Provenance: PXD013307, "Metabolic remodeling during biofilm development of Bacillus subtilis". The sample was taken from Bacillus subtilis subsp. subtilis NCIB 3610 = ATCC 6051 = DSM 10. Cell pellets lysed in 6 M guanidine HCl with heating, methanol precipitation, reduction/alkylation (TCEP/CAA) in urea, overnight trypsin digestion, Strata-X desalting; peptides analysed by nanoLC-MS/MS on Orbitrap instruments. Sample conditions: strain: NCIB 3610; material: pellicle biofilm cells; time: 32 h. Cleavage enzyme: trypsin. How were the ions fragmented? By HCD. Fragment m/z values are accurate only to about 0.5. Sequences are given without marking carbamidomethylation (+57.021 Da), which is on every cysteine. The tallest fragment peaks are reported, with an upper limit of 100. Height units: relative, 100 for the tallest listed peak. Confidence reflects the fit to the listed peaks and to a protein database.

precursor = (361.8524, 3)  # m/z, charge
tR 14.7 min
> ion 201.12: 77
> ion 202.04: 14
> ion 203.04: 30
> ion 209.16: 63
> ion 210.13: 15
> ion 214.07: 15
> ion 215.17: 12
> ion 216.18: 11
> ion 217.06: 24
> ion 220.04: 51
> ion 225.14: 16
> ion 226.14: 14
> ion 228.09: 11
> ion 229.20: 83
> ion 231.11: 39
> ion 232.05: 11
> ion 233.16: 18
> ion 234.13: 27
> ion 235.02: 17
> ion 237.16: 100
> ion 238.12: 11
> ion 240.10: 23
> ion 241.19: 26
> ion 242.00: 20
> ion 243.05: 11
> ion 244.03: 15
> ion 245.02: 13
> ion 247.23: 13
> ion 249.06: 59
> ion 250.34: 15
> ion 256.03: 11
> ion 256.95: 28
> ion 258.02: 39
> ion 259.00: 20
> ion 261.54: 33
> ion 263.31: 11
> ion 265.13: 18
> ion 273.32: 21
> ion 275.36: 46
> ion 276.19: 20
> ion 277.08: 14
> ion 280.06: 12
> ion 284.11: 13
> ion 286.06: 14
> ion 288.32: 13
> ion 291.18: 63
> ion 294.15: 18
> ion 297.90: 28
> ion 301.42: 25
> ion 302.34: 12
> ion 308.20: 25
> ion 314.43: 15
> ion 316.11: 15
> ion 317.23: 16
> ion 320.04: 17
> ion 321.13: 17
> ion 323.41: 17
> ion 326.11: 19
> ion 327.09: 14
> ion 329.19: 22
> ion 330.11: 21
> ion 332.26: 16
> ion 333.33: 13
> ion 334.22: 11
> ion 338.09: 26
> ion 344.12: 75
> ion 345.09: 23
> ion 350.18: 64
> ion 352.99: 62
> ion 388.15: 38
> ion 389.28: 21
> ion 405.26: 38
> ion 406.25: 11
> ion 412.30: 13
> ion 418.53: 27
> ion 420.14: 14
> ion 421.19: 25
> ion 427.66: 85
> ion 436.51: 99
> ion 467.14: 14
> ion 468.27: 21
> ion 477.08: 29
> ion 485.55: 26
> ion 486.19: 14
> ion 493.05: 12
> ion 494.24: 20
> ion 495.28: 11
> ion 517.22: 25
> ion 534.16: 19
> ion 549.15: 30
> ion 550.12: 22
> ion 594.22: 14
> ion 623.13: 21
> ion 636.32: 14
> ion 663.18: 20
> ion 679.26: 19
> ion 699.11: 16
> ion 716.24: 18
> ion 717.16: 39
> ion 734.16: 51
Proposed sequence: LVHAEENGSK
P(correct): 99%
PTMs: none
Molecular formula: C45H74N14O17
Calculated monoisotopic mass: 1082.5356 Da
Matched intensity: 17%
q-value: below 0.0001
From protein: Polyketide biosynthesis cytochrome P450 PksS (pksS, O31785)
Location: 216-225
Protein's organism: Bacillus subtilis
Order taken from the database: L1-V2, S9-K10
Peak labels: 234.13 is y2+, 291.18 is y3+, 332.26 is y6++ or b3-H2O+, 350.18 is b3+, 405.26 is y4+, 406.25 is y4+ isotope, 421.19 is b4+, 436.51 is y8++, 534.16 is y5+, 663.18 is y6+, 679.26 is b6+, 734.16 is y7+